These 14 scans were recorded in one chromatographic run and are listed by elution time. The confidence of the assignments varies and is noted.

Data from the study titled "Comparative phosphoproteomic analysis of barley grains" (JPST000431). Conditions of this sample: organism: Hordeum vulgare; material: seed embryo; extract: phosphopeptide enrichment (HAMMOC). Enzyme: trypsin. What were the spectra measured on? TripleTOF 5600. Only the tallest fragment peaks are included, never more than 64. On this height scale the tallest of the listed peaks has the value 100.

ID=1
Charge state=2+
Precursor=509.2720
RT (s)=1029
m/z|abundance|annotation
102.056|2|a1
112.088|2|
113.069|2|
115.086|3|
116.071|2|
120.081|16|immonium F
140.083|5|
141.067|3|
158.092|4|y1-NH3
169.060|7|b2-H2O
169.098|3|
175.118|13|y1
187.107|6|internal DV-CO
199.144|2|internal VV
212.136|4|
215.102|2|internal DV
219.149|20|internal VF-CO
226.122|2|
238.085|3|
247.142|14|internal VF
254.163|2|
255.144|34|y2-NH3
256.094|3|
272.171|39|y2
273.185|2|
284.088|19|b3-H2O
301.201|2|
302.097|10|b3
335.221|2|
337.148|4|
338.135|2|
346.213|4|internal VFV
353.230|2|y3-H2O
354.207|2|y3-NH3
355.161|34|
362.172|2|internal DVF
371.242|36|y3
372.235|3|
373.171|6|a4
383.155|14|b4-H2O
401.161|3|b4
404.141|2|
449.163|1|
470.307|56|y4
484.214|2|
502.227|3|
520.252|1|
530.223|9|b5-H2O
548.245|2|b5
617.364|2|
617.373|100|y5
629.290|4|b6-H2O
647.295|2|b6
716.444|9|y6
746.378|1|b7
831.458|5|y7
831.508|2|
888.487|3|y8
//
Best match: EGDVFVVPR
Conf.: almost certain, 99%
Precursor mass error: +0.3 ppm | Matched intensity: 82%

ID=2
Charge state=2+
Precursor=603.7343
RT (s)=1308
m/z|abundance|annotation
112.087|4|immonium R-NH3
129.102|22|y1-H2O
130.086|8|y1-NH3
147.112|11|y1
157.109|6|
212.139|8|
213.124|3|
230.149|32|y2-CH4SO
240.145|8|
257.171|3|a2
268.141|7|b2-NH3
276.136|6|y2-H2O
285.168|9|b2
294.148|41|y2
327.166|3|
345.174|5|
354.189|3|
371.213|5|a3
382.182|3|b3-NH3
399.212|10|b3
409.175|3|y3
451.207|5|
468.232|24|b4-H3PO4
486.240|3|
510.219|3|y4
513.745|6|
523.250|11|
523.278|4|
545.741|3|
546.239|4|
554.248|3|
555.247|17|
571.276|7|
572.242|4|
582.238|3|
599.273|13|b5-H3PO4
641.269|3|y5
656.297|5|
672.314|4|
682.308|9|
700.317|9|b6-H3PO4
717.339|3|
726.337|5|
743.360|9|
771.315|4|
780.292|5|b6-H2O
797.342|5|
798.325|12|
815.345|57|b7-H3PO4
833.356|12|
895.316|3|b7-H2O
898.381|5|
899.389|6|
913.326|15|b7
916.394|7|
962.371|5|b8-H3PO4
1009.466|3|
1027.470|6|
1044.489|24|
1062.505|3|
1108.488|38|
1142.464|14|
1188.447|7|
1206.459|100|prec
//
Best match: RQNS[+79.9663]MTDM[+15.9949]K
Conf.: almost certain, 99%
Precursor mass error: -2.5 ppm | Matched intensity: 58%

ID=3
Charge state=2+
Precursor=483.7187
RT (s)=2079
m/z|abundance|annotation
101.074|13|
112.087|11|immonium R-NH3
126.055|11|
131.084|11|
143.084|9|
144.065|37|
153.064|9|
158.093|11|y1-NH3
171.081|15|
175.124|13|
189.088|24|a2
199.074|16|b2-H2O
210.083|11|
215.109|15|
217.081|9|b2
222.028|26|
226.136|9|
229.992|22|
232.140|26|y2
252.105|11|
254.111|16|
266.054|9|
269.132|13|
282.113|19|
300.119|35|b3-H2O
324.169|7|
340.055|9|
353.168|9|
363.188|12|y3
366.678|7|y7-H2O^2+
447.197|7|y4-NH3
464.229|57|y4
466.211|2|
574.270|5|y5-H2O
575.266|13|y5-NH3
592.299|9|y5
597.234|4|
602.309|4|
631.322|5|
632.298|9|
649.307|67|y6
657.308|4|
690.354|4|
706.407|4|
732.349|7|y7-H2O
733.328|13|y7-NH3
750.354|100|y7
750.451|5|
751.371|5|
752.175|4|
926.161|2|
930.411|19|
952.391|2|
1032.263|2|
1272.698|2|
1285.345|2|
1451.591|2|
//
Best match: DTTGQTMGR
Conf.: almost certain, 99%
Precursor mass error: -0.8 ppm | Matched intensity: 54%

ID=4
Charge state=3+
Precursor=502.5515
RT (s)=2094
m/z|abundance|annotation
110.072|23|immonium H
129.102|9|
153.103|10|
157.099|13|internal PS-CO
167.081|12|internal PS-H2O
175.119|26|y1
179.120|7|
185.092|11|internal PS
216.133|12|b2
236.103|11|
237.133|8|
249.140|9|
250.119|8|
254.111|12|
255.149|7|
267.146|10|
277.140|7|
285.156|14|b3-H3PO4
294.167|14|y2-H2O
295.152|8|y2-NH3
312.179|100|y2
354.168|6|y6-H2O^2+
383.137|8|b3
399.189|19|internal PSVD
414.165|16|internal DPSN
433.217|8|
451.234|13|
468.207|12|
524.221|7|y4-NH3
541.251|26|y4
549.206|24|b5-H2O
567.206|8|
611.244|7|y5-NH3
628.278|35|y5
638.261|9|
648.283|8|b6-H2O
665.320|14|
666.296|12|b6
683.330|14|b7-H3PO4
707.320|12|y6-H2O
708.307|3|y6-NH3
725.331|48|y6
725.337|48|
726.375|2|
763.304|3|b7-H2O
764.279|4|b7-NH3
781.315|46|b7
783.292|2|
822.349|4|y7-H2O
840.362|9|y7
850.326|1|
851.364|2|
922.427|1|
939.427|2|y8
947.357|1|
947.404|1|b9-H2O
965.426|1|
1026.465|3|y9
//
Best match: KSS[+79.9663]PSVDPSNDHR
Conf.: more likely than not, 75%
Next best: KS[+79.9663]SPSVDPSNDHR, less likely, 20%

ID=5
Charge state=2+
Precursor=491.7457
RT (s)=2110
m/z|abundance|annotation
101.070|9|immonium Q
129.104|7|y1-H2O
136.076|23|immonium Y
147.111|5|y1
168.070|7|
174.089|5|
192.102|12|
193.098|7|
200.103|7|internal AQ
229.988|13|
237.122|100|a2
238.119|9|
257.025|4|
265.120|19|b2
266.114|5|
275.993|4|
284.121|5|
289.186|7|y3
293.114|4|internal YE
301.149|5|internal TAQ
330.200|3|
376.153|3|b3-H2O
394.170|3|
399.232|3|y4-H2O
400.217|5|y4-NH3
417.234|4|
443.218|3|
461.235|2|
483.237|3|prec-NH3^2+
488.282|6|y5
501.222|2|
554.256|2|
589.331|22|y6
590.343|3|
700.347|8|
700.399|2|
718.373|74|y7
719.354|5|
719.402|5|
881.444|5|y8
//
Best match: TYETAQAAK
Conf.: almost certain, 99%
Precursor mass error: +0.1 ppm | Matched intensity: 74%

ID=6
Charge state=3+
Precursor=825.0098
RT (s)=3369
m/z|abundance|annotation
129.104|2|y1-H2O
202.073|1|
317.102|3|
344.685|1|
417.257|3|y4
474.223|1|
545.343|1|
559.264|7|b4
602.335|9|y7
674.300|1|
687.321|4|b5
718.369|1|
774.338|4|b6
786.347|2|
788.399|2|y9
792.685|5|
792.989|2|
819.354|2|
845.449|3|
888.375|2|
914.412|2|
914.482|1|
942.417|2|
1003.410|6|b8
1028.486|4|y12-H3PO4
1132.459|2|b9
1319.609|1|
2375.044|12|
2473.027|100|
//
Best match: SRWEQSNDESGANS[+79.9663]GGEGGAGGRK
Conf.: more likely than not, 75%
Next best: SRWEQSNDES[+79.9663]GANSGGEGGAGGRK, less likely, 15%

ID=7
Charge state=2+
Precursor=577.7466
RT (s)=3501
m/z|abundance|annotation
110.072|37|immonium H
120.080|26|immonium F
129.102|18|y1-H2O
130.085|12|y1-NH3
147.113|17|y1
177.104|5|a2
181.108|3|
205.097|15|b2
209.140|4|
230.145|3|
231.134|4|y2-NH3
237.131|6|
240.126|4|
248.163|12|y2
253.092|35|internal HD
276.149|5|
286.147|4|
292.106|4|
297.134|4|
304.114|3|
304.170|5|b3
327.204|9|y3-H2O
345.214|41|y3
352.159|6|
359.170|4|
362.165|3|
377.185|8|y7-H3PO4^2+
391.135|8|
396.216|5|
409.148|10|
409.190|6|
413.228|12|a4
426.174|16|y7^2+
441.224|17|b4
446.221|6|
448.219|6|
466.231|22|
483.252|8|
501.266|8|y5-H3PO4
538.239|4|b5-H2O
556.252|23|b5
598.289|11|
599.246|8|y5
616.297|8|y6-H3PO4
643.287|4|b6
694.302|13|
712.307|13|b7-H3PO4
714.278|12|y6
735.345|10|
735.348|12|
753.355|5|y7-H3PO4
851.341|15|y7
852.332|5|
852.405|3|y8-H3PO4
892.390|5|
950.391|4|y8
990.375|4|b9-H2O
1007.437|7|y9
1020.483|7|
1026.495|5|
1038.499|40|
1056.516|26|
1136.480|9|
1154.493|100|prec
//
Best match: FGVHDSS[+79.9663]PTK
Conf.: almost certain, 98%
Precursor mass error: -1.6 ppm | Matched intensity: 65%

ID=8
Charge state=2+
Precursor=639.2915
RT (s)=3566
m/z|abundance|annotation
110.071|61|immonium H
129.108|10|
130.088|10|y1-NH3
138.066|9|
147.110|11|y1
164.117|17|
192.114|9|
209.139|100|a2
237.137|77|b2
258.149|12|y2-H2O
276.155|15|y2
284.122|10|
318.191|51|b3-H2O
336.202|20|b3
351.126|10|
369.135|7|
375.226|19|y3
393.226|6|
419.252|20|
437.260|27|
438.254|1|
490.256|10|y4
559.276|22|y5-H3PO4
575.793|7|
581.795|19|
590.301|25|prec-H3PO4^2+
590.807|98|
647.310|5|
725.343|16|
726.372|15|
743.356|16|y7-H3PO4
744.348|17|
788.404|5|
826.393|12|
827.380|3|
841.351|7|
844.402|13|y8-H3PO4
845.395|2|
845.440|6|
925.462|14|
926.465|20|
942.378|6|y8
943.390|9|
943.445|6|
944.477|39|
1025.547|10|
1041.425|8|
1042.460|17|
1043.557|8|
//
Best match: HVVTPSS[+79.9663]DVEK
Conf.: about even, 55%
Next best: HVVT[+79.9663]PSSDVEK, less likely, 25%; HVVTPS[+79.9663]SDVEK, less likely, 20%

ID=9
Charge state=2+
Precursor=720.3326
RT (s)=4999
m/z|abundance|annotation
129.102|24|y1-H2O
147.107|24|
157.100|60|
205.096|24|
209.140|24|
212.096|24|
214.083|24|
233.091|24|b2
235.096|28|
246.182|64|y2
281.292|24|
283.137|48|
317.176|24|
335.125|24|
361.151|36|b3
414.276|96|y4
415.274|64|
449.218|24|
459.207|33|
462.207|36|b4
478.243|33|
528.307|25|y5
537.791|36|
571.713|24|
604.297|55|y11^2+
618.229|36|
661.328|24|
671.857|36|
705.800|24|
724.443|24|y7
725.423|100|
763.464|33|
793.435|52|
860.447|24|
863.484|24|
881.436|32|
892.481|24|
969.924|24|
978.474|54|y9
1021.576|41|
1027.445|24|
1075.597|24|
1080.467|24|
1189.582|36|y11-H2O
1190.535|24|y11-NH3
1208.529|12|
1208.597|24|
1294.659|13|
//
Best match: TMQTSS[+79.9663]PVNPAVK
Conf.: more likely than not, 70%
Next best: TMQTS[+79.9663]SPVNPAVK, less likely, 30%

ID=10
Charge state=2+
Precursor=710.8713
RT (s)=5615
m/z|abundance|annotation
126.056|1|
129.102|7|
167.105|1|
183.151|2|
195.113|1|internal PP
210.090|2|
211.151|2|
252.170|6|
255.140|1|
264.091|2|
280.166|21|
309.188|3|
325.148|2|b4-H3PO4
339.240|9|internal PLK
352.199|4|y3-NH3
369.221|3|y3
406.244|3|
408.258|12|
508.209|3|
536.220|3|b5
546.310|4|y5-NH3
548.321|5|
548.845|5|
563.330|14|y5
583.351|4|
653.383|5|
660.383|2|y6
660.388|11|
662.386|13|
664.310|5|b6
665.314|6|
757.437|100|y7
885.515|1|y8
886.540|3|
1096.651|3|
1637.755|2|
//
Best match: ASS[+79.9663]PLKPPPPPPR
Conf.: more likely than not, 70%
Next best: AS[+79.9663]SPLKPPPPPPR, less likely, 30%

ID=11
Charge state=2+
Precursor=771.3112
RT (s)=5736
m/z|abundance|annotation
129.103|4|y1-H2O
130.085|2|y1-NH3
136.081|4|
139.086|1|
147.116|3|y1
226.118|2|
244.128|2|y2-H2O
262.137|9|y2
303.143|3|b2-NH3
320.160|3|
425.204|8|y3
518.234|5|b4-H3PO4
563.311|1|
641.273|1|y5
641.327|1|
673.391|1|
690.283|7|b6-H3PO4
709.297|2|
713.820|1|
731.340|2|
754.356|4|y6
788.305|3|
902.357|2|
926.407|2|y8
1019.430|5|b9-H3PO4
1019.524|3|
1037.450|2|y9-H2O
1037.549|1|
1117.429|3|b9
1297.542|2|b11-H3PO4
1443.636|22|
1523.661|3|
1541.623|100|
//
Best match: YRS[+79.9663]EGDITDYDK
Conf.: almost certain, 99%
Precursor mass error: -0.3 ppm | Matched intensity: 28%

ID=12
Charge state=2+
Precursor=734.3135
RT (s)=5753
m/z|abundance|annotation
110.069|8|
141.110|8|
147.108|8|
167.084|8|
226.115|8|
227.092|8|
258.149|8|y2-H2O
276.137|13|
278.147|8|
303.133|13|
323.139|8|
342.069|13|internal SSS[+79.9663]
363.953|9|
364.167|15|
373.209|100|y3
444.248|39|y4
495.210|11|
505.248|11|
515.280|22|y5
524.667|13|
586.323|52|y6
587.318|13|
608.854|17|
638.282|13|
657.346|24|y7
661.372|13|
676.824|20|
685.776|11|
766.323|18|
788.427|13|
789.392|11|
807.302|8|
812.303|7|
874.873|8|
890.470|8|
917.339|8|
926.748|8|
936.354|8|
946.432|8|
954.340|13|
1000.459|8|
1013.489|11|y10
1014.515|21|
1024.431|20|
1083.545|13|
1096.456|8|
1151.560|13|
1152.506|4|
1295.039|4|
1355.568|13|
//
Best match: [+42.0106]-ASSS[+79.9663]PQMAAAAPEK
Conf.: more likely than not, 75%
Next best: [+42.0106]-ASS[+79.9663]SPQMAAAAPEK, less likely, 10%; anything else, less likely, 15%

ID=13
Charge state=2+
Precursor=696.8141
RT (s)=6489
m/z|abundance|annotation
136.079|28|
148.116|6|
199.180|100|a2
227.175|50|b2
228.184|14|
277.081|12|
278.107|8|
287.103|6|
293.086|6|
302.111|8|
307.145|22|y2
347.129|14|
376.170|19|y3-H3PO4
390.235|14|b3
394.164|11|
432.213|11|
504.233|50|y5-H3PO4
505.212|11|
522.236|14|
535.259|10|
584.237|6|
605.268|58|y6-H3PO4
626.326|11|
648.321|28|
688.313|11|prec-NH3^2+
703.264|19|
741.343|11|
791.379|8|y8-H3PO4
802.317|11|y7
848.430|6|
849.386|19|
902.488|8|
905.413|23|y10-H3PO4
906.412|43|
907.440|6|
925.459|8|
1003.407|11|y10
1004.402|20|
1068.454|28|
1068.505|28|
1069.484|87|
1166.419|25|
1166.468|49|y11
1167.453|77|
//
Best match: IIYGGSVTGAS[+79.9663]C[+57.0215]K
Conf.: more likely than not, 80%
Next best: IIYGGSVT[+79.9663]GASC[+57.0215]K, less likely, 15%

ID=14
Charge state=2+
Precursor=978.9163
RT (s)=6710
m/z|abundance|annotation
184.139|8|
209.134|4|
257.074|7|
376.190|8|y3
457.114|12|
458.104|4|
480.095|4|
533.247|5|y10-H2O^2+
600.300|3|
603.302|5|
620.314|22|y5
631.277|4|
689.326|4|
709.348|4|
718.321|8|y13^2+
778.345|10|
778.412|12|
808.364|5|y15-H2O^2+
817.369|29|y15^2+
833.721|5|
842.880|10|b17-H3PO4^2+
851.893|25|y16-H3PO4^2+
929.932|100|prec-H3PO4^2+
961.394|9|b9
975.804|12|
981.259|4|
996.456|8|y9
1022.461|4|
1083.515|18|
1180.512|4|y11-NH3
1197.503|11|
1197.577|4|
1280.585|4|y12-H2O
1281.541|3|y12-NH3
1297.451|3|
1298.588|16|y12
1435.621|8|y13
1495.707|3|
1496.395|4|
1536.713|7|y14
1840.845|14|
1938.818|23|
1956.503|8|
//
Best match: VGS[+79.9663]PTHTNSSMGTPFSNR
Conf.: highly likely, 95%
Precursor mass error: -0.8 ppm | Matched intensity: 59%